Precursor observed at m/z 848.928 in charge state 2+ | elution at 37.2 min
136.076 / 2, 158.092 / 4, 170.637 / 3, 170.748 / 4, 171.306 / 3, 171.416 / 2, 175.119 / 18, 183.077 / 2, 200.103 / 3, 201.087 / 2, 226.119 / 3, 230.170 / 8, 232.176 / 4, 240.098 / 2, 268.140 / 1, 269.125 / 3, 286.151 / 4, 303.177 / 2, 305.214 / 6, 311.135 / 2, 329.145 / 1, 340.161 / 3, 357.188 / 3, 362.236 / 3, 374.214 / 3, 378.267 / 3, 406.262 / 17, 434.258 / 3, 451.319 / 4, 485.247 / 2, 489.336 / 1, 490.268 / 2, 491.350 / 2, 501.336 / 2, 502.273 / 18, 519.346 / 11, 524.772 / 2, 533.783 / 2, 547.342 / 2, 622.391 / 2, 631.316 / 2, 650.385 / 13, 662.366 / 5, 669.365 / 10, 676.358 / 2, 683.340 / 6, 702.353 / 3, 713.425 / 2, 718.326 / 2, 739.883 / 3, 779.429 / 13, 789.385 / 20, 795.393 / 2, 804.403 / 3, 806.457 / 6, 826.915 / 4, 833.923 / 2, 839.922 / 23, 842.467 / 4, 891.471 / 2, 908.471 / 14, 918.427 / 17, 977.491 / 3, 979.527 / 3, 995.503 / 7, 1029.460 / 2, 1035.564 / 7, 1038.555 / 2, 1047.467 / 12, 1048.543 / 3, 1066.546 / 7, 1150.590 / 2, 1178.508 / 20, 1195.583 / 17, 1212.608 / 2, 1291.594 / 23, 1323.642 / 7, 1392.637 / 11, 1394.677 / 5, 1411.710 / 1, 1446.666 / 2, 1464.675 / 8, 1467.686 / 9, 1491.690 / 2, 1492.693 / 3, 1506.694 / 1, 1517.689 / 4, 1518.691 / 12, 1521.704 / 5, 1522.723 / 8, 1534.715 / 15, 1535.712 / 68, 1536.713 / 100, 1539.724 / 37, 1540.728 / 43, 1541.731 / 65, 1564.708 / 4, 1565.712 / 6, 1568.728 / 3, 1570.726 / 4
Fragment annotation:
y1-NH3	158.092
y1	175.119
y2-NH3	286.151
y2	303.177
tag ion	305.214
int(AEQ-H2O)	311.135
int(AEQ)	329.145
y3-NH3	357.188
y3	374.214
a1	378.267
b1	406.262
y4-NH3	485.247
a2	491.350
b2-H2O	501.336
y4	502.273
b2	519.346
a3	622.391
y5	631.316
b3	650.385
y6	702.353
b4	779.429
y7	789.385
precursor-H2O++	839.922
b5	908.471
y8	918.427
b6-H2O	977.491
b6	995.503
y9-H2O	1029.460
y9	1047.467
b7	1066.546
y10	1178.508
b8	1195.583
y11	1291.594
b9	1323.642
b10	1394.677
b11	1522.723
Proposed peptides:
- [TMTpro]-TLMEESAEQAQR - 99%
Modifications: a TMTpro tag on the N-terminus
Molecular formula: C63[13C]7H118N18[15N]2O26S
Calculated monoisotopic mass: 1695.8422 Da
Cleavages seen: 11 of 11
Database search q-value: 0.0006
Cleavage: one end was not made by the enzyme
Stretches of unproven order: none

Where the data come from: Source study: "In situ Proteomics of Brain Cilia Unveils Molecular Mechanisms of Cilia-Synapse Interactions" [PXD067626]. The biological source of the sample is Mus musculus. Sample details: extract: streptavidin-enriched biotinylated proteins; fraction: fraction 1. Peptides were generated by digestion with trypsin. The spectra were recorded with HCD fragmentation.